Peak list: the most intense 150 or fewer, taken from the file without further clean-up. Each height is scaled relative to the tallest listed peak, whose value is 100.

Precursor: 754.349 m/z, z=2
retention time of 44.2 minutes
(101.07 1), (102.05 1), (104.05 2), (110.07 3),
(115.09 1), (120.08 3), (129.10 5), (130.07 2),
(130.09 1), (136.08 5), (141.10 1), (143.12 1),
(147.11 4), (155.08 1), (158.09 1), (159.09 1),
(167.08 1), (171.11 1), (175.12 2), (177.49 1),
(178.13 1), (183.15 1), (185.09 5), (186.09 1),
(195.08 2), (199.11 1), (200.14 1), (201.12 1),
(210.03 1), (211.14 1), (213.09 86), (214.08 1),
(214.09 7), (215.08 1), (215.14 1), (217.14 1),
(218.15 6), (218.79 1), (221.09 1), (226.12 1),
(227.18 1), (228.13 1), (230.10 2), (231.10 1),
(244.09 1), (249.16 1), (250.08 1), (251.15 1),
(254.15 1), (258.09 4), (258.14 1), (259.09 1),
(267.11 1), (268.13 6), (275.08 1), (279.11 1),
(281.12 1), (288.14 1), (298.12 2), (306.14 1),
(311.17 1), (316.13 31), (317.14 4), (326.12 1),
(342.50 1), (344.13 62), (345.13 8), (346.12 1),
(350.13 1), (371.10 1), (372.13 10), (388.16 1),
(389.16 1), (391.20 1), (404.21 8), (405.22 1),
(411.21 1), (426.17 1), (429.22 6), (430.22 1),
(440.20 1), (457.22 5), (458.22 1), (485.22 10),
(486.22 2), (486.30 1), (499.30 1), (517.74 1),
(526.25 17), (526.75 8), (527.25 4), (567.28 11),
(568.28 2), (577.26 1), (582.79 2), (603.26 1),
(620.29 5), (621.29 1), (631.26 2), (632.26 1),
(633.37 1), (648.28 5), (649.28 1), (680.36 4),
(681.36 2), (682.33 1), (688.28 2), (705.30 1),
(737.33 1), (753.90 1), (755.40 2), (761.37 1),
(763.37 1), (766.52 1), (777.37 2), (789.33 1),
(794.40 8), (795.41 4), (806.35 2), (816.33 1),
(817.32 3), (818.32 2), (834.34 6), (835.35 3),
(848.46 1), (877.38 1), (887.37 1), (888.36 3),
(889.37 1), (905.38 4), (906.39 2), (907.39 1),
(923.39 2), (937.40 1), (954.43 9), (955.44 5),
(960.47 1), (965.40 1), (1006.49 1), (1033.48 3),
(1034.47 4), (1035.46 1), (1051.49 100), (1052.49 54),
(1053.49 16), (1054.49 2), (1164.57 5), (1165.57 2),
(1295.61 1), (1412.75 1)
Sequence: [+26.0157]-EGMIPC[+57.0215]NLYGEAK
Probability: 90%
Monoisotopic mass: 1506.6847 Da
Intensity explained: 82%
Bonds covered: 10 of 12
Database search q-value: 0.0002
Organism: Prevotella intermedia
Order taken from the database: E1-G2, G10-E11
Annotation: 102.05 imm. E, 104.05 imm. M, 129.10 y1-H2O, 130.09 y1-NH3, 136.08 imm. Y, 147.11 y1, 183.15 int(IP-CO), 185.09 a2, 195.08 b2-H2O, 200.14 y2-H2O, 201.12 y2-NH3, 211.14 int(IP), 213.09 b2, 214.09 b2 M+1, 218.15 y2, 221.09 int(YG), 228.13 int(NL), 230.10 int(PC[+57.0215]-CO), 258.09 int(PC[+57.0215]), 259.09 int(PC[+57.0215]) M+1, 275.08 int(C[+57.0215]N), 316.13 a3, 317.14 a3 M+1, 326.12 b3-H2O, 344.13 b3, 345.13 b3 M+1, 350.13 int(YGE), 372.13 int(PC[+57.0215]N), 388.16 int(C[+57.0215]NL), 391.20 int(NLY), 404.21 y4, 405.22 y4 M+1, 485.22 int(IPC[+57.0215]N), 486.22 int(IPC[+57.0215]N) M+1, 517.74 y9-NH3++, 526.25 y9++, 526.75 y9++ M+1, 527.25 y9++ M+2, 567.28 y5, 568.28 y5 M+1, 582.79 y10++, 648.28 int(PC[+57.0215]NLY), 649.28 int(PC[+57.0215]NLY) M+1, 680.36 y6, 681.36 y6 M+1, 705.30 int(PC[+57.0215]NLYG), 777.37 y7-NH3, 794.40 y7, 795.41 y7 M+1, 937.40 y8-NH3, 954.43 y8, 955.44 y8 M+1, 1033.48 y9-H2O, 1034.47 y9-NH3, 1051.49 y9, 1052.49 y9 M+1, 1053.49 y9 M+2, 1054.49 y9 M+3, 1164.57 y10, 1165.57 y10 M+1, 1295.61 y11

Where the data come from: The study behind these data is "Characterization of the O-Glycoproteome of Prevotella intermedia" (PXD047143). The sample under study is from Prevotella intermedia ATCC 25611 = DSM 20706. Experimental condition: strain: ATCC 25611. Enzyme used for proteolysis: trypsin. These spectra were measured on Orbitrap Fusion Lumos.